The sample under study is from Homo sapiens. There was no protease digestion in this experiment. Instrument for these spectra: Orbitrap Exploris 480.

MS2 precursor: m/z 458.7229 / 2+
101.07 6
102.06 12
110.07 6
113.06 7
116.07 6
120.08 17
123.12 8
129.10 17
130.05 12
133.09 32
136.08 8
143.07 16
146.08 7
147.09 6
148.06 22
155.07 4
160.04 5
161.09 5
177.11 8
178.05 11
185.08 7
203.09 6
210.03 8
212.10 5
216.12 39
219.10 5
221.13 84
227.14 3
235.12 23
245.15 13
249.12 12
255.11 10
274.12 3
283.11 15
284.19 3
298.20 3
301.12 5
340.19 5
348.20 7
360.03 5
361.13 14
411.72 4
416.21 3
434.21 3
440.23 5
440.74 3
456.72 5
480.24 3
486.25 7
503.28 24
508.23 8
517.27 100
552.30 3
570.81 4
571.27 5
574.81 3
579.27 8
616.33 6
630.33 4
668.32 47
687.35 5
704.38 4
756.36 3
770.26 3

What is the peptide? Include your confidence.
TFPHIC[+57.0215]AA (0.95)

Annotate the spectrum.
161.09 -> y2; 434.21 -> y4; 571.27 -> y5; 668.32 -> y6; 249.12 -> b2; 221.13 -> a2; 348.20 -> int(PHI); 508.23 -> int(PHIC[+57.0215]); 110.07 -> immonium H; 120.08 -> immonium F

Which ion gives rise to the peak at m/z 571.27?
The ion at m/z 571.27 is y5, corresponding to the last 5 residues (HICAA), charge 1+.

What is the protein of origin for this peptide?
Mucin-6 (MUC6, Q6W4X9), residues 628 to 635.

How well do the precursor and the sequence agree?
Theoretical m/z 458.7209; mass error +4.3 ppm.